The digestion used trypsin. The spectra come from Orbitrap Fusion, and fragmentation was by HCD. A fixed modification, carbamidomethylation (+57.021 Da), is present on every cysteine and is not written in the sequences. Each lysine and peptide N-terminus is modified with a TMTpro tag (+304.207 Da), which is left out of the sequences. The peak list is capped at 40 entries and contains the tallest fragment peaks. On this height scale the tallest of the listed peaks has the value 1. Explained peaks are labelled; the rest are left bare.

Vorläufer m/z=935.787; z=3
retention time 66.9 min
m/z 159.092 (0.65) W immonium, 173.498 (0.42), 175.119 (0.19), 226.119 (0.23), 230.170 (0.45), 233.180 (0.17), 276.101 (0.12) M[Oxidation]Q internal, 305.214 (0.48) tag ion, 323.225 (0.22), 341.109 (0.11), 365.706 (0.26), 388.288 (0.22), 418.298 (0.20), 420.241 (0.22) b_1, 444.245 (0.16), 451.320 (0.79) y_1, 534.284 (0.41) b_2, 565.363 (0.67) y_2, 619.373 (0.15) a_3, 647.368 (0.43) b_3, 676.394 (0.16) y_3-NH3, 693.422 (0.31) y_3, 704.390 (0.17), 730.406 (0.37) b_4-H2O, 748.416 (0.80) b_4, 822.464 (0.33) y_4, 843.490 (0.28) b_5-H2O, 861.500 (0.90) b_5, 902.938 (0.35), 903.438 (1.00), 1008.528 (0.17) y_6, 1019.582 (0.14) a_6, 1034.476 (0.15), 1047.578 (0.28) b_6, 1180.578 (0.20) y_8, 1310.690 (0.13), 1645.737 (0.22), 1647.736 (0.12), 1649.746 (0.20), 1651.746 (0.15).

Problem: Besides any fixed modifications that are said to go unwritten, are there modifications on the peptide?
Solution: Yes, record oxidation on M10.

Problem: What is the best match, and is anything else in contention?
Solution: DNLTLWTSDM[Oxidation]QGDGEEQNK 99%

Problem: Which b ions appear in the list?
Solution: b1, b2, b3, b4, b5 and b6.

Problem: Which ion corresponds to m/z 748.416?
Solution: The ion at m/z 748.416 is b_4, corresponding to the first 4 residues (DNLT), charge 1+.

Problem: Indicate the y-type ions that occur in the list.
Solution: y1, y2, y3, y4, y6 and y8.

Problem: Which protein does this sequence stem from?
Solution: 14-3-3 protein epsilon (Ywhae, P62260), residues 226 to 244.